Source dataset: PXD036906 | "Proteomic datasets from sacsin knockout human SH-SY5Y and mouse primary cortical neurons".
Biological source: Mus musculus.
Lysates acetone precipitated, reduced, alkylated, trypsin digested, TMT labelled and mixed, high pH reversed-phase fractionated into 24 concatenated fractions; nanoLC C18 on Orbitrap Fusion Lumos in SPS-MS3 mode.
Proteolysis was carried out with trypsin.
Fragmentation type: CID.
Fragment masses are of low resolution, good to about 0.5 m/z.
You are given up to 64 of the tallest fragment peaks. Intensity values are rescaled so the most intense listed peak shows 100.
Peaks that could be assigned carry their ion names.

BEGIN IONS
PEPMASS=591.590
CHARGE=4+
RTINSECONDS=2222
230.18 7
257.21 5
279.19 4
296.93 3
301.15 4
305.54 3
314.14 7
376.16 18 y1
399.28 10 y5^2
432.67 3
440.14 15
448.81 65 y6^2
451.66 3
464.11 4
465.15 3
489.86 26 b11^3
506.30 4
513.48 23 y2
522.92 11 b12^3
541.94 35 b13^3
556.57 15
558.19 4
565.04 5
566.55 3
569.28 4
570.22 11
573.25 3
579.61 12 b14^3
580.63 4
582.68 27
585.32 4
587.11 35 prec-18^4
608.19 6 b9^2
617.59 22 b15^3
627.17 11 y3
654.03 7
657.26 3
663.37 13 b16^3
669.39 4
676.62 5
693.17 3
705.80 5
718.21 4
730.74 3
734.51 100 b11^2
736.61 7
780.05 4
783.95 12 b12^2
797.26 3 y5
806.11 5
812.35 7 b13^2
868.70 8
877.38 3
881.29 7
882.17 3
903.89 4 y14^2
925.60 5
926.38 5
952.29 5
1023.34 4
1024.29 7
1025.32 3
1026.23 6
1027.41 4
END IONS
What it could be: {"[+229.1629]-GNRPAILTYHDVGLNHK[+229.1629]": "99%"}
Mods: a TMT 6/10/11-plex tag on the N-terminus and a TMT 6/10/11-plex tag on K17; Elemental formula: C100[13C]8H173N29[15N]2O28; Theoretical neutral mass: 2362.3275 Da; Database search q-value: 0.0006; Protein: Protein NDRG4 (Ndrg4, Q8BTG7); Protein positions: 28-44; Species: Mus musculus; Order taken from the database: G1-R3, P4-Y9, H10-D11